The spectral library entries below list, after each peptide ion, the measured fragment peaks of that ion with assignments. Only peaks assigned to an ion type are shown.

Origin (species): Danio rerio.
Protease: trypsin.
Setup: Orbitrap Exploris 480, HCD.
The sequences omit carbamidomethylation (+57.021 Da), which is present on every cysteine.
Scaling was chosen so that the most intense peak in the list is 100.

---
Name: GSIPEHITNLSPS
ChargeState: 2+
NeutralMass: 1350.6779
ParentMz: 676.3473
peakList:
- [110.072, 2.74, "imm. H"]
- [145.061, 1.97, "b2"]
- [185.093, 7.26, "y2-18"]
- [201.124, 1.99, "int SI"]
- [203.103, 100.00, "y2"]
- [215.140, 1.99, "int IT"]
- [240.135, 4.30, "b3-18"]
- [251.151, 1.65, "int HI"]
- [290.135, 8.95, "y3"]
- [364.162, 5.58, "int PEH"]
- [477.248, 4.64, "int IPEH"]
- [517.264, 1.78, "y5"]
- [578.292, 2.96, "int PEHIT"]
- [593.305, 2.95, "a6"]
- [621.301, 5.82, "b6"]
- [692.338, 5.82, "int PEHITN"]
- [706.394, 4.12, "a7"]
- [716.379, 2.44, "b7-18"]
- [734.382, 8.10, "b7"]
- [835.431, 3.49, "b8"]
- [931.457, 4.75, "b9-18"]
- [949.471, 12.49, "b9"]
- [1034.569, 2.84, "a10"]
- [1045.537, 2.16, "b10-17"]
- [1062.565, 10.24, "b10"]
- [1094.550, 2.90, "y10"]
- [1121.593, 1.63, "a11"]
- [1131.583, 14.75, "b11-18"]
- [1149.591, 15.14, "b11"]
Est. probability: 0.99

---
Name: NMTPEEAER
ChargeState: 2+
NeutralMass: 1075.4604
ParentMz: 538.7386
peakList:
- [175.120, 9.17, "y1"]
- [218.096, 16.92, "a2"]
- [229.065, 10.05, "b2-17"]
- [246.090, 22.49, "b2"]
- [330.111, 4.36, "b3-17"]
- [347.139, 9.13, "b3"]
- [365.673, 17.10, "y6(2+)"]
- [375.197, 5.42, "y3"]
- [407.190, 4.54, "y7-18(2+)"]
- [416.195, 3.53, "y7(2+)"]
- [504.241, 10.75, "y4"]
- [633.286, 9.19, "y5"]
- [730.337, 100.00, "y6"]
- [831.385, 36.67, "y7"]
Est. probability: 0.99

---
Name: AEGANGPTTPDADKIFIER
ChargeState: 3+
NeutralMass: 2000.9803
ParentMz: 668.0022
peakList:
- [120.081, 12.28, "imm. F"]
- [127.086, 6.51, "int GP-28"]
- [129.066, 10.77, "int GA"]
- [155.082, 16.13, "int GP"]
- [173.092, 52.88, "a2"]
- [175.120, 14.66, "y1"]
- [201.087, 40.28, "b2"]
- [213.088, 7.09, "int PD"]
- [240.098, 8.07, "b3-18"]
- [258.109, 51.07, "b3"]
- [301.151, 10.17, "a4"]
- [329.147, 7.10, "b4"]
- [357.177, 7.58, "int GPTT"]
- [426.160, 6.21, "b5-17"]
- [564.320, 29.88, "y4"]
- [602.323, 54.64, "y10(2+)"]
- [643.846, 7.89, "y11-18(2+)"]
- [652.847, 27.91, "y11(2+)"]
- [677.400, 15.99, "y5"]
- [751.898, 30.20, "y13(2+)"]
- [771.399, 7.31, "y14-18(2+)"]
- [780.406, 29.05, "y14(2+)"]
- [805.494, 16.13, "y6"]
- [837.427, 13.15, "y15(2+)"]
- [901.457, 16.00, "y17(2+)"]
- [920.517, 8.22, "y7"]
- [991.561, 15.39, "y8"]
- [1106.575, 9.67, "y9"]
- [1203.639, 100.00, "y10"]
- [1304.676, 12.72, "y11"]
- [1405.743, 9.06, "y12"]
Est. probability: 0.99